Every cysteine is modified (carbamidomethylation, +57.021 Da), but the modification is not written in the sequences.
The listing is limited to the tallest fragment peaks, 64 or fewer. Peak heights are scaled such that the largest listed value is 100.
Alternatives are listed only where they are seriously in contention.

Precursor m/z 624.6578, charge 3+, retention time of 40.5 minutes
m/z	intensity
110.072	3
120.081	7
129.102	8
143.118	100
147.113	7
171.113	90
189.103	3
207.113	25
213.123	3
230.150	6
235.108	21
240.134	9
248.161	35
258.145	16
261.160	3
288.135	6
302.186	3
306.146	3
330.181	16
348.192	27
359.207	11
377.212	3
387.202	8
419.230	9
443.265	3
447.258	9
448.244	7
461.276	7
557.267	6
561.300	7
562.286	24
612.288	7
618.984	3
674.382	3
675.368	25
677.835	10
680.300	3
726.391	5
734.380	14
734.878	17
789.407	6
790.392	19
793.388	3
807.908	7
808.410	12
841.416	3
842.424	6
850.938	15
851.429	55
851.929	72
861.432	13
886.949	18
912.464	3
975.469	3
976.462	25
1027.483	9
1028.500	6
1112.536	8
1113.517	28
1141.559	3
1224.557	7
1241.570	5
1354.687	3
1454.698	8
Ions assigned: y_1 = 147.113, y_2 = 248.161, y_3(2+) = 189.103, y_4 = 448.244, y_5 = 562.286, y_6 = 675.368, y_7 = 790.392, y_8 = 861.432, y_9 = 976.462, y_10 = 1113.517, y_10(2+) = 557.267, y_11 = 1241.570, y_12(2+) = 677.835, y_13(2+) = 734.380, y_14(2+) = 807.908, y_15(2+) = 851.429, y_16(2+) = 886.949, b_2 = 171.113, b_3 = 258.145, y_1-H2O = 129.102, y_11-NH3 = 1224.557, y_11-H2O(2+) = 612.288, y_15-H2O(2+) = 842.424, b_3-H2O = 240.134, b_4-H2O = 387.202, a_2 = 143.118, a_3 = 230.150, precursor-NH3(3+) = 618.984, int SF-CO = 207.113, int SF = 235.108, int FL = 261.160, int ASF-H2O = 288.135, int ASF = 306.146, int SFL-H2O = 330.181, int SFL = 348.192, int ASFL = 419.230, int SFLL = 461.276, imm. H = 110.072, imm. F = 120.081, y_13(2+) iso1 = 734.878, y_14(2+) iso1 = 808.410, y_15(2+) iso1 = 851.929
Possible identities: {"VASFLLQHDADINAQ(deam)TK": "60%", "VASFLLQHDADIN(deam)AQTK": "40%"}
Protein match: Ankyrin repeat domain-containing protein 49 (ANKRD49, Q8WVL7); Organism: Homo sapiens; Neutral mass: 1870.952 Da

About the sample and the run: Sample organism: Homo sapiens. enzyme=trypsin. Fragmented using HCD.